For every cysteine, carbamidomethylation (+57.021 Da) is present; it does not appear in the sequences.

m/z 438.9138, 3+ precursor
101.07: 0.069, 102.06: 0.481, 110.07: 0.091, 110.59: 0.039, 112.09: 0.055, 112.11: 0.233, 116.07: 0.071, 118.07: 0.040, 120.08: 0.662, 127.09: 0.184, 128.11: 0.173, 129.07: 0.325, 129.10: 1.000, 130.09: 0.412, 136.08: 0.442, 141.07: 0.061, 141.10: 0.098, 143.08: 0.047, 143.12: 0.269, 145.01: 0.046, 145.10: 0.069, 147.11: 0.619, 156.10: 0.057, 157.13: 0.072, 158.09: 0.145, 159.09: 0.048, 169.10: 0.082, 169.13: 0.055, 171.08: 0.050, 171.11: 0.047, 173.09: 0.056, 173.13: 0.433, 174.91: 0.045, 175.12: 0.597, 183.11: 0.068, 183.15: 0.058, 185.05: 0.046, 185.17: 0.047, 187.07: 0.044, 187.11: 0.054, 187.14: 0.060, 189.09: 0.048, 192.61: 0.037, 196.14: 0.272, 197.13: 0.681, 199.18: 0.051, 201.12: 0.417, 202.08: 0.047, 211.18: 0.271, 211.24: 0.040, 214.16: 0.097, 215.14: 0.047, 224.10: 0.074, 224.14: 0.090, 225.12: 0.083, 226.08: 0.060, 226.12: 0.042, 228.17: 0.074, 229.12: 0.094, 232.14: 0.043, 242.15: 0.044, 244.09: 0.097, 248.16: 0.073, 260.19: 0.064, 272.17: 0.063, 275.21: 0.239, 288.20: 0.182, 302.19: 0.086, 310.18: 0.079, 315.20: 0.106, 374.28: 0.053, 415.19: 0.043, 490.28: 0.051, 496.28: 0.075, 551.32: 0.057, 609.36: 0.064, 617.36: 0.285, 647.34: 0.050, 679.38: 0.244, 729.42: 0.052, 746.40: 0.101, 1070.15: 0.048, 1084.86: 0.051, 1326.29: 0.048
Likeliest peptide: QIVDLENEVKK [99%]
PTMs: none | Molecular formula: C57H99N15O20 | Theoretical neutral mass: 1313.7191 Da | Share of listed intensity explained: 29% | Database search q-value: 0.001 | Protein: Calponin-homology (CH) domain-containing protein (PHATRDRAFT_45285, B7FX51) | Protein positions: 327-337 | Organism: Phaeodactylum tricornutum | Residues whose order the peaks leave open: Q1-I2, V3-L5, N7-E8
Fragment matches: {"y1 +K": 147.11, "y2 +K": 275.21, "y3 +V": 374.28, "y5 +NE": 617.36, "y6 +E": 746.40, "b2 +QI": 242.15, "y1-H2O": 129.10, "y1-NH3": 130.09, "b2-H2O": 224.14, "b2-NH3": 225.12, "b5-H2O": 551.32, "a1": 101.07, "a2": 214.16, "imm. E": 102.06}

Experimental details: Source organism: Phaeodactylum tricornutum. Experimental condition: strain: Pt1 CCMP2561; material: cells; time: 7 days. The peptides result from digestion with trypsin. Fragmentation by HCD; spectra measured on Q Exactive HF.